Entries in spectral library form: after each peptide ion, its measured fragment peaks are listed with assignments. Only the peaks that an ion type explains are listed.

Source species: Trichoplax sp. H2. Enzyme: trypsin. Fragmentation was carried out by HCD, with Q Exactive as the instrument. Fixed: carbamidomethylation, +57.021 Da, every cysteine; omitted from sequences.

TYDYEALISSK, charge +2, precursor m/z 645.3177
m/z 102.056 (3) [imm(E)], m/z 129.102 (12) [y1-H2O], m/z 130.086 (3) [y1-NH3],
m/z 136.076 (26) [imm(Y)], m/z 147.112 (12) [y1], m/z 173.128 (2) [internal IS-CO],
m/z 199.180 (11) [internal LI-CO], m/z 201.123 (3) [internal IS], m/z 227.174 (4) [internal LI],
m/z 234.144 (3) [y2], m/z 237.123 (100) [a2], m/z 251.103 (3) [internal YD-CO],
m/z 265.118 (13) [b2], m/z 279.096 (5) [internal YD], m/z 321.176 (14) [y3],
m/z 380.146 (5) [b3], m/z 408.138 (2) [internal DYE], m/z 434.259 (9) [y4],
m/z 479.175 (3) [internal DYEA], m/z 547.338 (4) [y5], m/z 618.380 (8) [y6],
m/z 747.422 (3) [y7], m/z 910.488 (10) [y8], m/z 1025.515 (21) [y9],
m/z 1188.578 (3) [y10]
Match probability: 0.99

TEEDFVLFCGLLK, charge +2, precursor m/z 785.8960
m/z 120.080 (67) [imm(F)], m/z 129.101 (52) [y1-H2O], m/z 147.113 (10) [y1],
m/z 203.102 (100) [a2], m/z 213.086 (11) [b2-H2O], m/z 231.097 (83) [b2],
m/z 241.082 (10) [internal EE-H2O], m/z 259.092 (10) [internal EE], m/z 260.196 (13) [y2],
m/z 331.143 (11) [internal CGL], m/z 475.166 (14) [b4], m/z 590.330 (16) [y5],
m/z 737.398 (51) [y6], m/z 850.491 (76) [y7], m/z 949.548 (23) [y8],
m/z 1211.661 (13) [y10]
Match probability: 0.99

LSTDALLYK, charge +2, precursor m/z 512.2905
m/z 74.061 (5) [imm(T)], m/z 84.081 (16) [imm(K-NH3)], m/z 86.097 (100) [imm(L/I)],
m/z 88.040 (1) [imm(D)], m/z 129.102 (14) [y1-H2O], m/z 130.086 (7) [y1-NH3],
m/z 136.076 (12) [imm(Y)], m/z 147.113 (10) [y1], m/z 173.128 (23) [a2],
m/z 183.112 (2) [b2-H2O], m/z 201.123 (10) [b2], m/z 217.081 (1) [internal TD],
m/z 270.108 (1) [internal TDA-H2O], m/z 288.120 (1) [internal TDA], m/z 300.155 (2) [internal DAL],
m/z 310.176 (7) [y2], m/z 403.226 (2) [y7-H2O^2], m/z 423.259 (2) [y3],
m/z 536.340 (2) [y4], m/z 607.381 (2) [y5], m/z 722.409 (2) [y6],
m/z 823.451 (5) [y7]
Match probability: 0.99

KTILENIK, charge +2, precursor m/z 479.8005
m/z 74.061 (6) [imm(T)], m/z 84.045 (5) [imm(E-H2O)], m/z 84.081 (100) [imm(K-NH3)],
m/z 86.097 (48) [imm(L/I)], m/z 87.056 (2) [imm(N)], m/z 101.107 (6) [a1],
m/z 102.055 (2) [imm(E)], m/z 129.102 (84) [y1-H2O], m/z 130.086 (16) [y1-NH3],
m/z 147.112 (25) [y1], m/z 212.139 (2) [b2-H2O], m/z 230.150 (3) [b2],
m/z 357.174 (2) [internal LEN], m/z 374.238 (2) [y3], m/z 470.793 (9) [precursor-H2O^2],
m/z 471.285 (7) [precursor-NH3^2], m/z 503.285 (3) [y4], m/z 616.365 (7) [y5],
m/z 729.457 (10) [y6], m/z 830.491 (6) [y7]
Match probability: 0.99